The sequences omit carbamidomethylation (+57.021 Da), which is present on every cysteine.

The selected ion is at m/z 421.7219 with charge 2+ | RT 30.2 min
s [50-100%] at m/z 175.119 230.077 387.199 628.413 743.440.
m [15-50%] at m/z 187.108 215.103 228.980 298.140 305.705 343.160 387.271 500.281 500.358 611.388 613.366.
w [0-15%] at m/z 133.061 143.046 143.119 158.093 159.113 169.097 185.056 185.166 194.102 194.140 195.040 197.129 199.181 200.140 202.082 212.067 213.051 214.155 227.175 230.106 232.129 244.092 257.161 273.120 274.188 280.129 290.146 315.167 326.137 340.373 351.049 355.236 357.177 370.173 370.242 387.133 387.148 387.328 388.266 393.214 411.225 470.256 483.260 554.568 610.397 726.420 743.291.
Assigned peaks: {"175.119": "y_1", "290.146": "y_2", "387.199": "y_3", "500.281": "y_4", "613.366": "y_5", "230.077": "b_2", "343.160": "b_3", "158.093": "y_1-NH3", "273.120": "y_2-NH3", "370.173": "y_3-NH3", "483.260": "y_4-NH3", "212.067": "b_2-H2O", "213.051": "b_2-NH3", "326.137": "b_3-NH3", "202.082": "a_2", "315.167": "a_3", "199.181": "internal II-CO", "227.175": "internal II"}
Top candidate: DNIIPDR
Confidence: 99%
Other candidates: none found
Calculated monoisotopic mass: 841.4294 Da; Precursor mass error: -0.2 ppm; Bond coverage: 5 of 6; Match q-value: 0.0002; Measured neutral mass: 841.429 Da; Residues the ladder does not order: D1-N2

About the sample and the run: Sample details: organism: Metallosphaera javensis; material: whole cells; treatment: none (host monoculture). Cleaved with trypsin. Fragment spectra were generated by HCD and measured on Orbitrap Exploris 480.